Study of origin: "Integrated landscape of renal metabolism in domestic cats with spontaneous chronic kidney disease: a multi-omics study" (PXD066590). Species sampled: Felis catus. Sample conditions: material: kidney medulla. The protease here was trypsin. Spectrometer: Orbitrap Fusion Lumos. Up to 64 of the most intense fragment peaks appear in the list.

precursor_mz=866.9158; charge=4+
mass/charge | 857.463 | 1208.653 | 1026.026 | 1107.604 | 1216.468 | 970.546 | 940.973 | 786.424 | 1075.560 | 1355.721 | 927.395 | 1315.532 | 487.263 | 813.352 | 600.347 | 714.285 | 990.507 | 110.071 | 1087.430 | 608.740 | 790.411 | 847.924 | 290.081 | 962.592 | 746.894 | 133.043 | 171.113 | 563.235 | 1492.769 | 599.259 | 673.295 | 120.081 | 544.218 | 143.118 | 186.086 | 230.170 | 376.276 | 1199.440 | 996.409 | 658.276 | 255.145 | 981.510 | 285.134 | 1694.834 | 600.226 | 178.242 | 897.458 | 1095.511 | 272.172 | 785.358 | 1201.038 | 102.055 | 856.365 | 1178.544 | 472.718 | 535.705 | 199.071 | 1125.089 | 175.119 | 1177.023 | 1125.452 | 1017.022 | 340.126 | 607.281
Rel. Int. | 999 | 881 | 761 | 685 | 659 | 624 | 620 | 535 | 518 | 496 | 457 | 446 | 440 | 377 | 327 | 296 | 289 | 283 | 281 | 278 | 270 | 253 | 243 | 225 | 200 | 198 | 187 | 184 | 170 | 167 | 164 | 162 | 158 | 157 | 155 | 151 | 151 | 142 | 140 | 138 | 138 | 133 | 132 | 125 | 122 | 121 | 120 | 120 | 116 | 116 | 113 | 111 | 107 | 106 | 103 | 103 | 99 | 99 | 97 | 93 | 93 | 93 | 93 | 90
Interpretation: ANEFHDVNC[Carbamidomethyl]EVVAVSVDSHFTHLAWINTPR
Estimated confidence: 99%
Not ruled out: nothing close
Modifications: carbamidomethylation on C9; Molecular formula: C153H226N44O47S; Error: -0.8 ppm; Explained intensity: 88%; From protein: Thioredoxin-dependent peroxide reductase, mitochondrial (PRDX3, A0ABI7WRS3); Position in protein: 120-149; Order taken from the database: A1-N2, E3-H5, N27-T28
Peak assignments: imm(E) 102.055, imm(H) 110.071, imm(F) 120.081, imm(C(cam)) 133.043, internal VA-CO 143.118, internal VA 171.113, y1+ 175.119, b2+ 186.086, y2-NH3+ 255.145, y2+ 272.172, internal FH 285.134, internal C[Carbamidomethyl]E 290.081, internal DSH 340.126, y4+ 487.263, b9-NH3++ 535.705, b9++ 544.218, b5+ 599.259, b10-NH3++ 600.226, y5+ 600.347, b10++ 608.740, b11++ 658.276, b6+ 714.285, y12++ 746.894, a7+ 785.358, y6+ 786.424, y13++ 790.411, b7+ 813.352, y14++ 847.924, y7+ 857.463, y15++ 897.458, b8+ 927.395, y16++ 940.973, y8+ 970.546, y17-H2O++ 981.510, y17++ 990.507, y18-H2O++ 1017.022, y18++ 1026.026, y19++ 1075.560, b9+ 1087.430, y9+ 1107.604, y20++ 1125.089, b10-NH3+ 1199.440, y10+ 1208.653, b10+ 1216.468, b11+ 1315.532, y11+ 1355.721, y12+ 1492.769, y14+ 1694.834